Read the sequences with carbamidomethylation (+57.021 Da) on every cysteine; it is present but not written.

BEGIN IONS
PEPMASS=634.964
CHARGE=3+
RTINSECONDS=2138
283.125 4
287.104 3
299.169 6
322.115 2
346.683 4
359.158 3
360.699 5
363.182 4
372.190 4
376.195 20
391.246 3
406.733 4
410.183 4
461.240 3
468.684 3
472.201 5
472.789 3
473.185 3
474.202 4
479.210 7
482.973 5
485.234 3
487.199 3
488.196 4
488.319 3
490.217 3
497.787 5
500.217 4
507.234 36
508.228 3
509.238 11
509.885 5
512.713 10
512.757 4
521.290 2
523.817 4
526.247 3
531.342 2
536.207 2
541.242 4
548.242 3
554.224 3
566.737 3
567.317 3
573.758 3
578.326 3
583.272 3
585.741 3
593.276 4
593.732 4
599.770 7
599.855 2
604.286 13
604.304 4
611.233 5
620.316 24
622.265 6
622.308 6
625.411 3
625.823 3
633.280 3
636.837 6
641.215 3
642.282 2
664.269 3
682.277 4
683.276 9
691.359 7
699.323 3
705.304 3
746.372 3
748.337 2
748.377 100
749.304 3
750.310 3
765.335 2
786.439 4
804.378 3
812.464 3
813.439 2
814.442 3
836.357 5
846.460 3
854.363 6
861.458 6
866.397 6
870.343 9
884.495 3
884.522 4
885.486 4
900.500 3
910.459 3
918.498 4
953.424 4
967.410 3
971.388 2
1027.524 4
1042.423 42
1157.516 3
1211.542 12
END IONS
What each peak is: 376.195 (y3 +NSR), 507.234 (y4 +M), 620.316 (y5 +L), 691.359 (y6 +A), 748.377 (y7 +G), 861.458 (y8 +I), 918.498 (y9 +G), 359.158 (b4), 611.233 (b6 +DH), 682.277 (b7 +A), 854.363 (b9 +TA), 1042.423 (b11 +MG), 642.282 (b14++ +IGA), 490.217 (y4-NH3), 664.269 (b7-H2O), 836.357 (b9-H2O), 967.410 (b10-H2O), 512.713 (b11-H2O++), 633.280 (b14-H2O++), 299.169 (int GIGA)
Peptide call: ATGEDHATAMGIGALMNSR (0.99)
Theoretical neutral mass: 1901.8724 Da
Explained intensity: 48%
Source protein: Kef-type K+ transport system (CCNA_01568, A0A0H3C9S1)
Order not fixed by the main ion series: A1-E4, D5-H6, T8-A9, N17-R19

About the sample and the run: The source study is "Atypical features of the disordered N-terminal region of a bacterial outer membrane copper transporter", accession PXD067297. Origin (species): Caulobacter vibrioides NA1000. Sample conditions: strain: NA1000; medium: PYE. enzyme=trypsin. Recorded on timsTOF Pro.